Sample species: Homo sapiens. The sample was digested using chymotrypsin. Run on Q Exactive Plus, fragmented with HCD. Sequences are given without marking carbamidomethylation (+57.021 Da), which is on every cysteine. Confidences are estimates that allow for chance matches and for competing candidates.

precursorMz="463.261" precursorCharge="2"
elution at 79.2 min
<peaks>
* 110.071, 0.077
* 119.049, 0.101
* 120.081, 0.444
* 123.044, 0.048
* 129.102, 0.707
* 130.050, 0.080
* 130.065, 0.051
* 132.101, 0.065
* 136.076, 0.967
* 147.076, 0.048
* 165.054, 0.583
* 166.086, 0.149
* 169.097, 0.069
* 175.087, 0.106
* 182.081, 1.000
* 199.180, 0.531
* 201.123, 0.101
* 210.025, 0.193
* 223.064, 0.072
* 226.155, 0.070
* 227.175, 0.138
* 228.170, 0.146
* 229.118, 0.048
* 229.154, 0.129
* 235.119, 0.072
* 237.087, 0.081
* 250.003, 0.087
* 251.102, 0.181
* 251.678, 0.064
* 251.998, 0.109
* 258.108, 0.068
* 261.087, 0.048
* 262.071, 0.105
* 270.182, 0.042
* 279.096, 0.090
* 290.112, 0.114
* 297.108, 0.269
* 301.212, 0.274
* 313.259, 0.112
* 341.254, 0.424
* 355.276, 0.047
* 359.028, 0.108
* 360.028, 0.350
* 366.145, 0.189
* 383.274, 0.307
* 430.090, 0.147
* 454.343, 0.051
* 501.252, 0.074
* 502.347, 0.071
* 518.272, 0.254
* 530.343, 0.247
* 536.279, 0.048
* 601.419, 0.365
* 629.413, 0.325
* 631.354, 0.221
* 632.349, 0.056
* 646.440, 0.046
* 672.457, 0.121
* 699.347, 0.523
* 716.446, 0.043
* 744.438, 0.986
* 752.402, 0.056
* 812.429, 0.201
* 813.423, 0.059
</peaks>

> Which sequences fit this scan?
LIRFVDY (very high)

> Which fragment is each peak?
y1+ 182.08, y2+ 297.11, y5+ 699.35, y6+ 812.43, b2+ 227.18, b3+ 383.27, b4+ 530.34, b5+ 629.41, b6+ 744.44, y2-H2O+ 279.10, a2+ 199.18, a4+ 502.35, a5+ 601.42, a6+ 716.45, int(RFVD) 518.27, imm(F) 120.08, imm(Y) 136.08

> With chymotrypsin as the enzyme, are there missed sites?
After L1 and F4; 2 in total.

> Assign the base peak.
You are looking at y1+ at m/z 182.081, which corresponds to the last residue (Y), charge 1+.